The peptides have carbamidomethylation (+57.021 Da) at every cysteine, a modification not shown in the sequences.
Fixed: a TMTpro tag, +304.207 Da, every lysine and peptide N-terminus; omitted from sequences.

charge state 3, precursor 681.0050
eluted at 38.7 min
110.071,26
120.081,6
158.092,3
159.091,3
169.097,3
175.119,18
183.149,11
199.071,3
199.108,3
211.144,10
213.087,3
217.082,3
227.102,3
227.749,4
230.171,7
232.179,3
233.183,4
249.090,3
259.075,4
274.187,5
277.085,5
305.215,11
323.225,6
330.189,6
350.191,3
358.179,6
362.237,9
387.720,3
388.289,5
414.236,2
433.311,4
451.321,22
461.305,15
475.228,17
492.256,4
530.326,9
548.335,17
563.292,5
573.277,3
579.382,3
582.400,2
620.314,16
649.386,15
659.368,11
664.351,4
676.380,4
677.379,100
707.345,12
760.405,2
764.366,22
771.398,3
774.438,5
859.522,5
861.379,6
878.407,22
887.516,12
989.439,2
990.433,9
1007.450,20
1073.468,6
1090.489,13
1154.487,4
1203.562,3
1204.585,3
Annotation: 158.092 = y1-NH3+, 159.091 = imm W, 175.119 = y1+, 183.149 = internal PL-CO, 199.071 = internal SE-H2O, 199.108 = internal EP-CO, 211.144 = internal PL, 217.082 = internal SE, 227.102 = internal EP, 249.090 = internal M(ox)E-CO, 259.075 = internal M(ox)E-H2O, 274.187 = y2+, 277.085 = internal M(ox)E, 305.215 = cleaved tag, 358.179 = internal PLM(ox), 362.237 = b1+, 433.311 = a2+, 461.305 = b2+, 475.228 = y3-NH3+, 492.256 = y3+, 530.326 = b3-H2O+, 548.335 = b3+, 563.292 = y4+, 620.314 = y5+, 649.386 = a4+, 659.368 = b4-H2O+, 677.379 = b4+, 707.345 = y6+, 764.366 = y7+, 774.438 = b5+, 859.522 = a6+, 861.379 = y8-NH3+, 878.407 = y8+, 887.516 = b6+, 989.439 = y9-H2O+, 990.433 = y9-NH3+, 1007.450 = y9+, 1090.489 = y10-CH4SO+, 1154.487 = y10+
Sequence: GVSEPLM(ox)ENGSGAW(diox)VR
Certainty: probable
Precursor error: +1.2 ppm
Protein's organism: Homo sapiens
Observed mass: 2039.993 Da

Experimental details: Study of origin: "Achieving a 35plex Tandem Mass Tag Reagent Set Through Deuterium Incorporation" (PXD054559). Taxon: Homo sapiens. Recorded for this sample: material: cells. Digestion protease: trypsin. Fragmented by HCD.